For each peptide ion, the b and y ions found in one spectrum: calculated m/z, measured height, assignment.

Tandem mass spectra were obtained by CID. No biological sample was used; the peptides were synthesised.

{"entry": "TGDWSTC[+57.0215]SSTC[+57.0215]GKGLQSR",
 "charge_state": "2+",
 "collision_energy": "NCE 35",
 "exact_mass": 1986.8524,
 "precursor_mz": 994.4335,
 "mz": [390.2096, 460.1827, 503.2936, 547.2147, 560.3151, 648.2624, 670.8059, 688.4100, 714.7795, 721.3298, 745.4315, 764.8458, 808.2930, 857.8854, 895.3251, 905.4622, 907.3776, 915.3989, 943.9096, 982.3571, 1006.5098, 1083.4048, 1093.5419, 1180.5739, 1243.4354, 1300.4569, 1340.6045, 1428.5519, 1441.6522, 1528.6842, 1598.6573, 1714.7635, 1726.7159, 1813.7479],
 "int": [90, 50, 60, 50, 470, 30, 50, 80, 20, 110, 260, 190, 20, 999, 20, 280, 50, 190, 40, 60, 150, 40, 230, 290, 20, 30, 190, 80, 140, 100, 70, 20, 30, 10],
 "ann": ["y3", "b4", "y4", "b5", "y5", "b6", "y12²⁺", "y6", "b13²⁺", "y13²⁺", "y7", "y14²⁺", "b7", "y15²⁺", "b8", "y8", "b17²⁺", "y16²⁺", "y17²⁺", "b9", "y9", "b10", "y10", "y11", "b11", "b12", "y12", "b13", "y13", "y14", "b15", "y15", "b16", "b17"]}

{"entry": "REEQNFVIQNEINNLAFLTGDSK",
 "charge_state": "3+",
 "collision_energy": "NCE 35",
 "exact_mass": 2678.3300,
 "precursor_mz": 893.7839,
 "mz": [349.1718, 402.6854, 406.1932, 415.1936, 452.2196, 507.2409, 508.7616, 543.2521, 572.7909, 590.3038, 620.3250, 629.8124, 646.8459, 657.2951, 694.3337, 711.3672, 750.8757, 767.3934, 768.3887, 804.3635, 807.8972, 832.4179, 838.4305, 864.9186, 903.4319, 921.4607, 938.4942, 951.5146, 956.9792, 1012.0284, 1016.5160, 1030.5134, 1065.5575, 1069.0498, 1087.0554, 1133.0791, 1137.5793, 1144.5746, 1166.0901, 1179.6005, 1197.6005, 1223.6035, 1258.6174, 1267.1195, 1292.6844, 1387.6600, 1421.7271, 1500.7441, 1535.7700, 1663.8286],
 "int": [40, 30, 270, 30, 50, 519, 60, 30, 60, 30, 569, 80, 70, 90, 859, 20, 380, 999, 569, 450, 300, 180, 969, 280, 460, 889, 90, 170, 869, 20, 400, 609, 250, 20, 719, 20, 599, 150, 40, 500, 20, 250, 50, 30, 250, 60, 70, 30, 60, 20],
 "ann": ["y3", "b6²⁺", "y4", "b3", "b7²⁺", "y5", "b8²⁺", "b4", "b9²⁺", "y11²⁺", "y6", "b10²⁺", "y12²⁺", "b5", "b11²⁺", "y13²⁺", "b12²⁺", "y7", "y14²⁺", "b6", "b13²⁺", "y15²⁺", "y8", "b14²⁺", "b7", "b15²⁺", "y17²⁺", "y9", "b16²⁺", "y18²⁺", "b8", "b17²⁺", "y10", "y19²⁺", "b18²⁺", "y20²⁺", "b19²⁺", "b9", "b20²⁺", "y11", "y21²⁺", "b21²⁺", "b10", "b22²⁺", "y12", "b11", "y13", "b12", "y14", "y15"]}

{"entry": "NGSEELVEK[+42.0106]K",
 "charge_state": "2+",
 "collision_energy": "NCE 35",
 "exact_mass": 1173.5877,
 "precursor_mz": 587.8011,
 "mz": [172.0717, 259.1037, 317.2183, 388.1463, 446.2609, 458.7529, 502.2690, 517.1889, 530.7797, 545.3293, 630.2729, 658.4134, 729.3414, 787.4560, 858.3840, 916.4986, 1003.5306, 1028.4895, 1060.5521],
 "int": [50, 100, 340, 70, 999, 50, 90, 120, 200, 739, 190, 470, 380, 450, 130, 470, 200, 290, 30],
 "ann": ["b2", "b3", "y2", "b4", "y3", "y7²⁺", "y8²⁺", "b5", "y9²⁺", "y4", "b6", "y5", "b7", "y6", "b8", "y7", "y8", "b9", "y9"]}